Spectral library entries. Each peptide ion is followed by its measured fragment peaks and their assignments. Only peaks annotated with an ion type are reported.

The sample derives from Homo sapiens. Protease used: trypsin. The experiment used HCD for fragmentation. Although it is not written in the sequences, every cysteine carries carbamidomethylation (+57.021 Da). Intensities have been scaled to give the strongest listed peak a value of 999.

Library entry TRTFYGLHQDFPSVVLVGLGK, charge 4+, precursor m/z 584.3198
m/z 110.071: 183 (imm. H)
m/z 120.081: 260 (imm. F)
m/z 129.102: 188 (y1-H2O)
m/z 130.086: 63 (y1-NH3)
m/z 136.075: 64 (imm. Y)
m/z 147.113: 119 (y1)
m/z 157.097: 48 (int(VG))
m/z 167.081: 95 (int(PS-H2O))
m/z 185.091: 53 (int(PS))
m/z 185.165: 250 (int(VL-CO))
m/z 186.124: 115 (y2-H2O)
m/z 204.134: 372 (y2)
m/z 213.160: 148 (int(VL))
m/z 270.181: 127 (int(LVG))
m/z 317.218: 114 (y3)
m/z 369.249: 43 (int(VLVG))
m/z 374.240: 569 (y4)
m/z 473.307: 665 (y5)
m/z 488.753: 88 (b8^2+)
m/z 552.782: 134 (b9^2+)
m/z 586.391: 650 (y6)
m/z 601.786: 56 (b10-NH3^2+)
m/z 610.296: 999 (b10^2+)
m/z 675.320: 47 (b11-NH3^2+)
m/z 683.830: 962 (b11^2+)
m/z 685.460: 407 (y7)
m/z 732.354: 112 (b12^2+)
m/z 766.866: 795 (b13-H2O^2+)
m/z 775.872: 349 (b13^2+)
m/z 784.531: 66 (y8)
m/z 816.401: 315 (b14-H2O^2+)
m/z 825.405: 186 (b14^2+)
m/z 839.439: 145 (b7)
m/z 871.560: 47 (y9)
m/z 874.940: 136 (b15^2+)
m/z 976.497: 129 (b8)
m/z 1219.585: 72 (b10)
m/z 1366.656: 91 (b11)
Match probability: 0.99

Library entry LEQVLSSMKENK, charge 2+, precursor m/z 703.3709
m/z 101.071: 623 (imm. Q)
m/z 129.102: 640 (y1-H2O)
m/z 130.086: 149 (y1-NH3)
m/z 147.113: 215 (y1)
m/z 200.139: 287 (int(QV-CO))
m/z 201.123: 85 (int(LS))
m/z 215.138: 498 (a2)
m/z 228.135: 146 (int(QV))
m/z 240.097: 106 (int(EQ-H2O))
m/z 243.133: 498 (b2)
m/z 258.108: 197 (int(EQ))
m/z 261.155: 316 (y2)
m/z 339.166: 93 (int(EQV-H2O))
m/z 341.219: 83 (int(QVL))
m/z 343.199: 77 (a3)
m/z 357.176: 143 (int(EQV))
m/z 371.192: 952 (b3)
m/z 372.189: 186 (y3-H2O)
m/z 390.199: 120 (y3)
m/z 442.266: 133 (a4)
m/z 470.262: 281 (b4)
m/z 518.290: 182 (y4)
m/z 573.299: 222 (b10^2+)
m/z 573.798: 366 (y10-NH3^2+)
m/z 582.305: 218 (y10^2+)
m/z 583.336: 75 (b5)
m/z 637.816: 130 (y11-H2O^2+)
m/z 649.330: 95 (y5)
m/z 694.859: 131 (p-NH3^2+)
m/z 736.363: 275 (y6)
m/z 805.390: 91 (y7-H2O)
m/z 806.364: 84 (y7-NH3)
m/z 823.395: 999 (y7)
m/z 918.464: 139 (y8-H2O)
m/z 936.478: 916 (y8)
m/z 1035.548: 512 (y9)
m/z 1163.594: 229 (y10)
m/z 1259.617: 131 (b11)
Match probability: 0.99